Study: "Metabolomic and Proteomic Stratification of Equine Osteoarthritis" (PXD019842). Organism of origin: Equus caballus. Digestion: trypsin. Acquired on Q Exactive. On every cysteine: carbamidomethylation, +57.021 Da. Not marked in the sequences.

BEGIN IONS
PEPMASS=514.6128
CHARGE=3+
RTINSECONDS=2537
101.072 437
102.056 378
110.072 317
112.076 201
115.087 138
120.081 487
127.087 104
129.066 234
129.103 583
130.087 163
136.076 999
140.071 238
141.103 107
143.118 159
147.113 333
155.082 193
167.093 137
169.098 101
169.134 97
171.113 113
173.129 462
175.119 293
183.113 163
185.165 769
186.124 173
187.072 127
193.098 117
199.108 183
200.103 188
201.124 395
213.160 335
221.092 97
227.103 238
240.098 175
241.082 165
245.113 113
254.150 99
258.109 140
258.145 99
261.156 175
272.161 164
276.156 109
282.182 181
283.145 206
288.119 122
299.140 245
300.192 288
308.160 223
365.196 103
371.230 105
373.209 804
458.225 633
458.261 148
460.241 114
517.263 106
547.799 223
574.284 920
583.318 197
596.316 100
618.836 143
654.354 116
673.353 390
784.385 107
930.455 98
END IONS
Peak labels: 147.113 = y1, 276.156 = y2, 373.209 = y3, 460.241 = y4, 517.263 = y5, 574.284 = y6, 673.353 = y7, 930.455 = y9, 213.160 = b2, 300.192 = b3, 129.103 = y1-H2O, 130.087 = y1-NH3, 258.145 = y2-H2O, 784.385 = y8-NH3, 282.182 = b3-H2O, 185.165 = a2, 254.150 = internal SLA-H2O, 272.161 = internal SLA, 101.072 = imm Q, 102.056 = imm E
Putative IDs:
#1 VLSLAQEQVGGSPEK (99%)
PTMs: none
Calculated monoisotopic mass: 1540.8097 Da
Explained intensity: 41%
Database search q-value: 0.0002
Organism: Equus caballus
Residues whose order the peaks leave open: V1-L2, L4-Q6, E7-Q8